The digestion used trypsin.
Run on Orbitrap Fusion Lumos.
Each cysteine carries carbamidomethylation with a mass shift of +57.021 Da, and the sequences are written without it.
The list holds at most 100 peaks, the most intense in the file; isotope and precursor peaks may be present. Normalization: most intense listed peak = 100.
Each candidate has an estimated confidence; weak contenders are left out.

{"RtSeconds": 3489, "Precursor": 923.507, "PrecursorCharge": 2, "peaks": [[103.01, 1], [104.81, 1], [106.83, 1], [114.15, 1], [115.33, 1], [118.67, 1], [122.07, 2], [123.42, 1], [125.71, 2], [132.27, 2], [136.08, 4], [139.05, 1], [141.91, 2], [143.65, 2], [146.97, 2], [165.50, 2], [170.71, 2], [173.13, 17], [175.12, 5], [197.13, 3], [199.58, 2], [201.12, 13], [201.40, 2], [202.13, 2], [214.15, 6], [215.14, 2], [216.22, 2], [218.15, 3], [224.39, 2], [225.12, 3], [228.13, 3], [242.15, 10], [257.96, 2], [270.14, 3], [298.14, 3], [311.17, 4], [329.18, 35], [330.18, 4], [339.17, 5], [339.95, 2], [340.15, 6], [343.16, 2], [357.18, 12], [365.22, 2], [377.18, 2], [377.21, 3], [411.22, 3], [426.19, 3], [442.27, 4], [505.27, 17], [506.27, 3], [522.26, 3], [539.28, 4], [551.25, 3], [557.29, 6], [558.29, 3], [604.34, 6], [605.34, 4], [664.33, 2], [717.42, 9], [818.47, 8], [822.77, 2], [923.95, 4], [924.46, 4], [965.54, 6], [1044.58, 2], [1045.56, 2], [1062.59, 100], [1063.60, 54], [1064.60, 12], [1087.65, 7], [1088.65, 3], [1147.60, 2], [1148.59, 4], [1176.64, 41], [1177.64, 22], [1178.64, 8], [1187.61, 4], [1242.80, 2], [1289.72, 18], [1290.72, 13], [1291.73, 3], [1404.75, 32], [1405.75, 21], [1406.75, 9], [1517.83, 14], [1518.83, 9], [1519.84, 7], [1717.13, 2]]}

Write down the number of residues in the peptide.
17 amino acid residues.

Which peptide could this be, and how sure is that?
SIQIDLNPFTLVGATTR
P(correct): 0.99

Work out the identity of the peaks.
173.13  a2
175.12  y1
197.13  internal TL-H2O
201.12  b2
202.13  b2 isotope
214.15  internal IQ-CO
215.14  internal TL
228.13  internal LN
242.15  internal IQ
311.17  b3-H2O
329.18  b3
330.18  b3 isotope
343.16  internal DLN
357.18  internal QID
377.21  y3
442.27  b4
505.27  y5
506.27  y5 isotope
539.28  b5-H2O
557.29  b5
558.29  b5 isotope
604.34  y6
605.34  y6 isotope
717.42  y7
818.47  y8
965.54  y9
1044.58  y10-H2O
1045.56  y10-NH3
1062.59  y10
1063.60  y10 isotope
1064.60  y10 2nd isotope
1176.64  y11
1177.64  y11 isotope
1178.64  y11 2nd isotope
1289.72  y12
1290.72  y12 isotope
1291.73  y12 2nd isotope
1404.75  y13
1405.75  y13 isotope
1406.75  y13 2nd isotope
1517.83  y14
1518.83  y14 isotope
1519.84  y14 2nd isotope